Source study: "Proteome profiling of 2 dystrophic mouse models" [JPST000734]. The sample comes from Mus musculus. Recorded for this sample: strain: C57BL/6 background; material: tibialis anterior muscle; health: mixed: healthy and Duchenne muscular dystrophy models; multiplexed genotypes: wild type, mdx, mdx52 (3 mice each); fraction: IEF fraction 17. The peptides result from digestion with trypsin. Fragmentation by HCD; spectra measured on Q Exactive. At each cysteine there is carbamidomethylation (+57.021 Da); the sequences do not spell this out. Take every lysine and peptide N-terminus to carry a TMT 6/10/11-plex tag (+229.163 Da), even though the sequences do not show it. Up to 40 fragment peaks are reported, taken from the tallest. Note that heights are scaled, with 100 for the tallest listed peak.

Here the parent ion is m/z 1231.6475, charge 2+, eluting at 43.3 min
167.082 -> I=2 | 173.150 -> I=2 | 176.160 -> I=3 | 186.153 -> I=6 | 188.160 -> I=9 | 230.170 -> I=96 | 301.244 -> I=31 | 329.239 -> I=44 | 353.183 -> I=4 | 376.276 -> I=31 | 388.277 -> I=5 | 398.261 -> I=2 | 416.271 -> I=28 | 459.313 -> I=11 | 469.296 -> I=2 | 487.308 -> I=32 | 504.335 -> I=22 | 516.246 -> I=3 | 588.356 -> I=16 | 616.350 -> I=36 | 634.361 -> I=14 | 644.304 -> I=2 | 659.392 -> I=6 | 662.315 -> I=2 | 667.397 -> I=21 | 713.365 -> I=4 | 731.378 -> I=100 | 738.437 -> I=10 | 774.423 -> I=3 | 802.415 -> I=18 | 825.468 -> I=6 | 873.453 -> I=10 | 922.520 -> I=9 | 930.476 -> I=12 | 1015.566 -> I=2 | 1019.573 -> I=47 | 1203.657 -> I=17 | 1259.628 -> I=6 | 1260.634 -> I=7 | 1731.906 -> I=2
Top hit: VSAEN[Deamidated]AAGLSEPSPPSAYQK
P(correct): 0.99
Chemical formula: C102[13C]8H174N24[15N]2O37
Calculated monoisotopic mass: 2461.2742 Da
Error: +2.5 ppm
Matched intensity: 93%
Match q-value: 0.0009
Source protein: Titin (Ttn, A2ASS6)
Position in protein: 24600-24619
Species: Mus musculus
Order not fixed by the main ion series: L9-E11, P12-S13
Ion assignments: {"230.170": "tag ion", "301.244": "a1", "329.239": "b1", "353.183": "internal PPSA", "376.276": "y1", "388.277": "a2", "398.261": "b2-H2O", "416.271": "b2", "459.313": "a3", "469.296": "b3-H2O", "487.308": "b3", "504.335": "y2", "516.246": "internal PPSAY", "588.356": "a4", "616.350": "b4", "644.304": "internal PPSAYQ", "667.397": "y3", "713.365": "b5-H2O", "731.378": "b5", "738.437": "y4", "774.423": "a6", "802.415": "b6", "825.468": "y5", "873.453": "b7", "922.520": "y6", "930.476": "b8", "1019.573": "y7", "1203.657": "y9", "1259.628": "b11", "1260.634": "b11 13C", "1731.906": "y15"}